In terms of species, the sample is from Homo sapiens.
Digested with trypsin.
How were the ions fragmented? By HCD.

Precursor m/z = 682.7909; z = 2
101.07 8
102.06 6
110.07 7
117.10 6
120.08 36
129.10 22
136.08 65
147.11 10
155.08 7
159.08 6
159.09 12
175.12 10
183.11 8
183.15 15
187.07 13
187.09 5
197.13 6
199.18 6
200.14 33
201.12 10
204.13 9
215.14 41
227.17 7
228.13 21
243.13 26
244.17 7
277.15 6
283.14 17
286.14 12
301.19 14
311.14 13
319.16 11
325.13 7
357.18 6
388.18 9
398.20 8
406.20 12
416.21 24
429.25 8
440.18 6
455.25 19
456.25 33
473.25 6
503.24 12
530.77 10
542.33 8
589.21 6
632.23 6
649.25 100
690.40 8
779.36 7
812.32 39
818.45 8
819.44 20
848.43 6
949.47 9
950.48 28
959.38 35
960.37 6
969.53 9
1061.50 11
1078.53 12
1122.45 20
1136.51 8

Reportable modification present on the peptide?
Yes. Mods: carbamidomethylation on C8 and carbamidomethylation on C9.

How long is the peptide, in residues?
10 amino acid residues.

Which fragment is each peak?
y1 +R at 175.12; y5 at 649.25; y5^2+ at 325.13; y6 +Y at 812.32; y7 +F at 959.38; y8 +Y at 1122.45; b2 +EL at 243.13; b3 +Y at 406.20; y5-NH3 at 632.23; b3-H2O at 388.18; a1 at 102.06; a2 at 215.14; internal-PG at 155.08; internal-LY at 277.15; internal-YF-CO at 283.14; internal-YF at 311.14; immonium F at 120.08; immonium Y at 136.08

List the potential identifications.
ELYFYPGC[+57.0215]C[+57.0215]R
Estimated confidence: confident
Other contenders: none in contention

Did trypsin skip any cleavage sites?
No missed sites.

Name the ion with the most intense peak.
That's y5 at m/z 649.25, in other words the last 5 residues (PGCCR), charge 1+.

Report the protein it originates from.
Dystrophia myotonica WD repeat-containing protein (DMWD, Q09019), residues 133 to 142.

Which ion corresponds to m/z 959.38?
The ion y7 accounts for m/z 959.38: the last 7 residues (FYPGCCR), charge 1+.